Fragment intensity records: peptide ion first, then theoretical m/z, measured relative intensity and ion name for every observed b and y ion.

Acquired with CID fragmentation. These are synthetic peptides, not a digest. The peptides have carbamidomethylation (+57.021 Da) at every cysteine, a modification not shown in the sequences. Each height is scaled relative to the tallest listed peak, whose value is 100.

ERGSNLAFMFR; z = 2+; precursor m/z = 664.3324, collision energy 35
- [286.151, 4] b2
- [322.187, 3] y2
- [329.169, 1] b6++
- [336.170, 1] y5++
- [343.172, 1] b3
- [364.688, 1] b7++
- [430.204, 1] b4
- [438.222, 1] b8++
- [453.228, 6] y3
- [493.250, 1] y8++
- [503.742, 1] b9++
- [544.247, 1] b5
- [577.277, 1] b10++
- [599.811, 100] y10++
- [600.296, 100] y4
- [657.331, 3] b6
- [671.333, 9] y5
- [728.369, 7] b7
- [784.417, 5] y6
- [875.437, 10] b8
- [898.460, 3] y7
- [985.492, 3] y8
- [1006.477, 8] b9
- [1042.514, 21] y9
- [1153.546, 9] b10
- [1198.615, 1] y10

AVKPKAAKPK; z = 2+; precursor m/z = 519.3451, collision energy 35
- [171.113, 2] b2
- [244.166, 10] y2
- [298.200, 2] b6++
- [299.208, 1] b3
- [321.719, 1] y6++
- [370.245, 2] y7++
- [372.261, 3] y3
- [396.261, 4] b4
- [397.766, 5] b8++
- [434.292, 31] y8++
- [443.298, 7] y4
- [446.292, 10] b9++
- [483.827, 12] y9++
- [514.335, 3] y5
- [595.393, 7] b6
- [642.430, 6] y6
- [666.430, 7] b7
- [739.482, 100] y7
- [794.525, 25] b8
- [867.577, 6] y8
- [891.577, 3] b9

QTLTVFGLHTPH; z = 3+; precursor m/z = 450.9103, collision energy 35
- [156.077, 4] y1
- [230.114, 3] b2
- [246.122, 6] y4++
- [253.130, 3] y2
- [302.664, 2] y5++
- [331.174, 18] y6++
- [343.198, 1] b3
- [354.177, 4] y3
- [404.709, 100] y7++
- [444.245, 1] b4
- [454.243, 3] y8++
- [491.236, 9] y4
- [499.277, 1] b9++
- [504.767, 71] y9++
- [543.314, 1] b5
- [549.801, 1] b10++
- [561.309, 19] y10++
- [598.327, 3] b11++
- [604.320, 1] y5
- [611.833, 2] y11++
- [661.342, 6] y6
- [690.382, 1] b6
- [747.404, 1] b7
- [808.410, 2] y7
- [907.478, 1] y8

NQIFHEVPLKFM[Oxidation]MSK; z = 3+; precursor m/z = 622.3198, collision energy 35
- [183.096, 1] y3++
- [234.145, 1] y2
- [243.109, 12] b2
- [330.148, 1] y5++
- [356.193, 11] b3
- [365.185, 1] y3
- [385.185, 2] b6++
- [394.196, 3] y6++
- [434.719, 3] b7++
- [450.738, 1] y7++
- [483.246, 2] b8++
- [499.264, 24] y8++
- [503.261, 6] b4
- [512.221, 4] y4
- [539.788, 6] b9++
- [548.798, 18] y9++
- [613.320, 28] y10++
- [640.320, 3] b5
- [659.289, 19] y5
- [677.369, 2] b11++
- [681.849, 26] y11++
- [755.383, 76] y12++
- [769.363, 12] b6
- [787.384, 8] y6
- [811.925, 100] y13++
- [816.407, 1] b13++
- [859.923, 1] b14++
- [868.431, 19] b7
- [875.955, 1] y14++
- [900.468, 2] y7
- [965.484, 1] b8
- [997.521, 12] y8
- [1078.568, 7] b9
- [1096.589, 4] y9
- [1206.663, 1] b10
- [1225.632, 1] y10
- [1362.691, 1] y11

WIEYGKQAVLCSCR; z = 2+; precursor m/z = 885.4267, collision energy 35
- [300.171, 10] b2
- [335.150, 4] y2
- [422.182, 13] y3
- [429.213, 19] b3
- [433.205, 1] y7++
- [488.748, 1] b8++
- [497.234, 1] y8++
- [538.282, 1] b9++
- [561.281, 6] y9++
- [582.212, 45] y4
- [589.792, 6] y10++
- [592.277, 7] b4
- [594.824, 1] b10++
- [649.298, 7] b5
- [671.324, 50] y11++
- [674.840, 1] b11++
- [695.296, 84] y5
- [718.356, 5] b12++
- [735.845, 81] y12++
- [777.393, 20] b6
- [792.387, 24] y13++
- [794.365, 48] y6
- [798.371, 2] b13++
- [865.402, 78] y7
- [905.452, 19] b7
- [976.489, 27] b8
- [993.460, 100] y8
- [1075.557, 29] b9
- [1121.555, 26] y9
- [1178.577, 69] y10
- [1188.641, 19] b10
- [1341.640, 39] y11
- [1348.672, 7] b11
- [1435.704, 3] b12
- [1470.683, 23] y12
- [1583.767, 1] y13
- [1595.734, 3] b13

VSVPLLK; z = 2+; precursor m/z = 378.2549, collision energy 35
- [147.113, 3] y1
- [187.108, 36] b2
- [235.670, 1] y4++
- [260.197, 1] y2
- [285.205, 4] y5++
- [286.176, 3] b3
- [328.721, 1] y6++
- [373.281, 1] y3
- [383.229, 1] b4
- [470.334, 74] y4
- [496.313, 1] b5
- [569.402, 100] y5
- [609.397, 2] b6
- [656.434, 64] y6

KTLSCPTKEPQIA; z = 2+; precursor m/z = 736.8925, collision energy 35
- [230.150, 1] b2
- [331.198, 1] y3
- [343.198, 3] y6++
- [343.234, 3] b3
- [344.178, 1] b6++
- [428.250, 17] y4
- [430.266, 3] b4
- [442.248, 1] y8++
- [458.750, 1] b8++
- [522.263, 1] y9++
- [523.271, 1] b9++
- [557.293, 3] y5
- [565.779, 1] y10++
- [571.797, 3] b10++
- [590.297, 19] b5
- [622.321, 2] y11++
- [635.827, 29] b11++
- [672.845, 2] y12++
- [685.388, 4] y6
- [687.349, 1] b6
- [692.369, 100] b12++
- [786.436, 1] y7
- [788.397, 8] b7
- [883.488, 25] y8
- [916.492, 14] b8
- [1043.519, 7] y9
- [1045.535, 31] b9
- [1130.551, 8] y10
- [1142.587, 3] b10
- [1243.635, 5] y11
- [1270.646, 2] b11
- [1344.683, 6] y12

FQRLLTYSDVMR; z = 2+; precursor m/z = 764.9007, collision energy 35
- [276.134, 3] b2
- [306.159, 1] y2
- [380.229, 1] b6++
- [405.228, 53] y3
- [432.235, 8] b3
- [436.203, 1] y7++
- [461.761, 1] b7++
- [505.277, 1] b8++
- [520.255, 4] y4
- [545.319, 4] b4
- [549.287, 1] y9++
- [562.790, 5] b9++
- [607.287, 7] y5
- [612.325, 2] b10++
- [627.337, 9] y10++
- [658.404, 11] b5
- [677.845, 3] b11++
- [691.366, 5] y11++
- [770.350, 3] y6
- [871.398, 19] y7
- [922.515, 4] b7
- [984.482, 17] y8
- [1009.547, 2] b8
- [1097.566, 27] y9
- [1124.573, 100] b9
- [1223.642, 10] b10
- [1354.682, 16] b11